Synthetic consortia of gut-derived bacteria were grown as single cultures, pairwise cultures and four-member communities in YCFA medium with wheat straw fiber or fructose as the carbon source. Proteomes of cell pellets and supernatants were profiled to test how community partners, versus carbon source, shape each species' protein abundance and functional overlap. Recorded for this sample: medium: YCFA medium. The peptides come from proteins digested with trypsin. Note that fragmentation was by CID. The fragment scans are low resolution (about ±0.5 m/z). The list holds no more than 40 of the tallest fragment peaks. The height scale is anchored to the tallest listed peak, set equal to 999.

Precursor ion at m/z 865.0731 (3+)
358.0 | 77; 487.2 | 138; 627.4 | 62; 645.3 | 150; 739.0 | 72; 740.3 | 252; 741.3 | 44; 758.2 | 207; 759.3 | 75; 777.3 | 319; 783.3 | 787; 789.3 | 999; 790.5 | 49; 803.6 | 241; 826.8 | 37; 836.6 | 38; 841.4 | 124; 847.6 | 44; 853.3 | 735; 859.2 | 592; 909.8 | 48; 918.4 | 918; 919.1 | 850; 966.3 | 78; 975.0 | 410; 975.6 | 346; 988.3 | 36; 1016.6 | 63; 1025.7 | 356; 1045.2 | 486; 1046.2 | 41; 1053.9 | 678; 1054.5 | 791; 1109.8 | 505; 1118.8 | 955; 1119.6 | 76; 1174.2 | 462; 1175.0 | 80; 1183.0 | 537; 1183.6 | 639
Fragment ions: 739.0 [y12 2+] | 803.6 [y13 2+ +E] | 918.4 [y15 2+ +TE] | 975.0 [y16 2+ +L] | 1025.7 [y17 2+ +T] | 1053.9 [y18 2+ +G] | 1118.8 [y19 2+ +E] | 1183.0 [y20 2+ +E] | 789.3 [y20 3+] | 826.8 [y21 3+ +I] | 358.0 [b3 +DIE] | 487.2 [b4 +E] | 645.3 [b6 +GT] | 758.2 [b7 +L] | 988.3 [b9 +TE] | 1016.6 [y17-H2O 2+] | 627.4 [b6-H2O] | 841.4 [b8-H2O] | 740.3 [b7-H2O or y19-H2O 3+] | 759.3 [b7 isotope]
What it could be:
1. DIEEGTLTEEQAQELIDHFTM[Oxidation]K - 90%
Mods: oxidation on M21
Monoisotopic mass: 2592.1901 Da
Error: +2.8 ppm
Explained intensity: 48%
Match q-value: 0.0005
Protein: Formate acetyltransferase (SAMN02745229_02783, A0A1M5ZWD1)
Protein positions: 293-314
Measured neutral mass: 2592.197 Da
Residues the ladder does not order: T8-E9, Q11-K22